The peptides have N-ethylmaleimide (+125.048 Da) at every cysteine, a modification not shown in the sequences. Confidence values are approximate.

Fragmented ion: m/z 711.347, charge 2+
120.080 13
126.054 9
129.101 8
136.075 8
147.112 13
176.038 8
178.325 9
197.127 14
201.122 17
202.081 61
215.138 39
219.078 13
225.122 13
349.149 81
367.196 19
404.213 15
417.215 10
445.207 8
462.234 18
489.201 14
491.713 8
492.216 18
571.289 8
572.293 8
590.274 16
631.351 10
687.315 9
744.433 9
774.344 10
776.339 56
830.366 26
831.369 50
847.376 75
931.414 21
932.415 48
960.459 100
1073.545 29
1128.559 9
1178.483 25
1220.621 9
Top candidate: SNFIIAGEGEGEAK
ID confidence: 99%
Modifications: none
Molecular formula: C61H96N16O23
Monoisotopic mass: 1420.6834 Da
Intensity explained: 56%
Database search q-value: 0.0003
Measured neutral mass: 1420.679 Da
Order taken from the database: S1-N2, G7-E8, G9-E10, G11-A13
Assignments: imm. F 120.08 | y1-H2O 129.10 | y1 147.11 | y2-NH3 201.12 | b2 202.08 | b3 349.15 | y4 404.21 | b4-NH3 445.21 | b4 462.23 | y6 590.27 | y8 776.34 | y9 847.38 | y10 960.46 | y11 1073.55 | y12 1220.62

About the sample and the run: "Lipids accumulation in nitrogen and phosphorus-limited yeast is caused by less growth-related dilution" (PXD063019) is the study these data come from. Organisms in this study: Yarrowia lipolytica and Rhodotorula toruloides. The sample: strain: IFO0880; material: cells; method: label-free data-dependent acquisition, Orbitrap Fusion Lumos. Proteolytic enzyme: trypsin. The peptide ions were fragmented by HCD.